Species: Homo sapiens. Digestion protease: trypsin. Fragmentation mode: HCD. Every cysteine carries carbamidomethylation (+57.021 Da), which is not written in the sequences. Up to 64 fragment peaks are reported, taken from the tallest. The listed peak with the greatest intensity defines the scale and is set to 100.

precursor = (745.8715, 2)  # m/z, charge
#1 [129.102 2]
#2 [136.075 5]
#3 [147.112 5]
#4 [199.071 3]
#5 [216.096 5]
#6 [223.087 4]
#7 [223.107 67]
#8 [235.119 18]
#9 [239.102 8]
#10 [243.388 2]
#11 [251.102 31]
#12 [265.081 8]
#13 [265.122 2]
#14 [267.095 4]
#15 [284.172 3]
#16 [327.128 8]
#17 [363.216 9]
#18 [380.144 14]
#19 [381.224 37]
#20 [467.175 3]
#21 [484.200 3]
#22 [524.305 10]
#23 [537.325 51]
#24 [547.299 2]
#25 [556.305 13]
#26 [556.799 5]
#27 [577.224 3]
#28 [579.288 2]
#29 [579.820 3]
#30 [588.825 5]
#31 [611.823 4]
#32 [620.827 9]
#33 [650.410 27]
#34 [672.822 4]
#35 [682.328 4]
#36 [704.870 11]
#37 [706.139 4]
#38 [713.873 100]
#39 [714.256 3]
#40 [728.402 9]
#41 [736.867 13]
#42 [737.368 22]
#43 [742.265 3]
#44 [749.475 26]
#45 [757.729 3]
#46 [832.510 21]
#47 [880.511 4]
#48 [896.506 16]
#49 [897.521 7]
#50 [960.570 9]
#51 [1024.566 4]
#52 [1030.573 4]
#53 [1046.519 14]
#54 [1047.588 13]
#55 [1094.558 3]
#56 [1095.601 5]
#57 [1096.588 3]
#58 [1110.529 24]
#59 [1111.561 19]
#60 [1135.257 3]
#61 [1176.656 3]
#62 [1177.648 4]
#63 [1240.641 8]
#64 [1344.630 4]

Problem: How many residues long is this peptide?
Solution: 12 amino acid residues.

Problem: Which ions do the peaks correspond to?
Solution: 147.112 y1; 284.172 y2; 381.224 y3; 537.325 y4; 650.410 y5; 749.475 y6; 896.506 y7; 1024.566 y8; 556.305 y9++; 1240.641 y10; 620.827 y10++; 251.102 b2; 380.144 b3; 467.175 b4; 742.265 b6; 1110.529 b9; 1344.630 b11; 672.822 b11++; 129.102 y1-H2O; 832.510 y7-CH4SO; 960.570 y8-CH4SO; 1094.558 y9-NH3; 524.305 y9-CH4SO++; 547.299 y9-H2O++; 588.825 y10-CH4SO++; 611.823 y10-H2O++; 577.224 b5-H2O; 1046.519 b9-CH4SO; 223.107 a2; 713.873 precursor-CH4SO++; 736.867 precursor-H2O++; 737.368 precursor-NH3++; 216.096 SQ internal; 235.119 PH internal; 136.075 imm Y

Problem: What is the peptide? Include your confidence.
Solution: SYESQM[+15.9949]VIRPHK
Confidence: very high

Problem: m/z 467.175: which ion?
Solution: The peak at m/z 467.175 is the ion b4, which here means the first 4 residues (SYES), charge 1+.